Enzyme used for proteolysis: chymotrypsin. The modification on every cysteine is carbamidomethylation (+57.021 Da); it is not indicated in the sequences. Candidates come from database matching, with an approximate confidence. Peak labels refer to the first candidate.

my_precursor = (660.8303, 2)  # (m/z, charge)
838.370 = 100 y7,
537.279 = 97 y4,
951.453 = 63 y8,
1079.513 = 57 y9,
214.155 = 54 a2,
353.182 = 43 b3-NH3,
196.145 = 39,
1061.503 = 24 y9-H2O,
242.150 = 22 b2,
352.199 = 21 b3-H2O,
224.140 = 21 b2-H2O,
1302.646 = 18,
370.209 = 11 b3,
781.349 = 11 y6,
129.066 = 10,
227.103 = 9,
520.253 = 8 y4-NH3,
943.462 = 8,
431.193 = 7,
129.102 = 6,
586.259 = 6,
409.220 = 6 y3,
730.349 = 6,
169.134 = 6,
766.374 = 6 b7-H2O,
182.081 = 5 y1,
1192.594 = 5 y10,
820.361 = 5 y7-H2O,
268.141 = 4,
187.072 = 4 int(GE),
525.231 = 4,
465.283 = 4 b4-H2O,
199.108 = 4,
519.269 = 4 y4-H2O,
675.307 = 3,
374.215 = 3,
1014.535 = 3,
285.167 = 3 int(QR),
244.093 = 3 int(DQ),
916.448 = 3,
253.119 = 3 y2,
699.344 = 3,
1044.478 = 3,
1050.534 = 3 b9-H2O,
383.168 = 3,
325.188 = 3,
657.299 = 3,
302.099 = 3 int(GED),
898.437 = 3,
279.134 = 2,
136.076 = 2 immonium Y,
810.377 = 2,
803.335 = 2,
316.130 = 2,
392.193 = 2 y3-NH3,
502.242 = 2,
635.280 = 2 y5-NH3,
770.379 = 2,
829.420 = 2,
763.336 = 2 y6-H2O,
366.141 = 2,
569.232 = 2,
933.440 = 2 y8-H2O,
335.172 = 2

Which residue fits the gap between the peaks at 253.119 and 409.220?
A gap of 156.101 fits arginine (R), residue mass 156.101.

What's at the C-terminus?
Y, tyrosine.

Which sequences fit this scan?
QIQLGEDQRAY (confidence 99%)

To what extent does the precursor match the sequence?
m/z (calc) = 660.8308; error = -0.7 ppm.

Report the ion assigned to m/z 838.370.
m/z 838.370 = y7; the last 7 residues (GEDQRAY), charge 1+.

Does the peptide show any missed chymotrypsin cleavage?
Uncut after L4; total 1.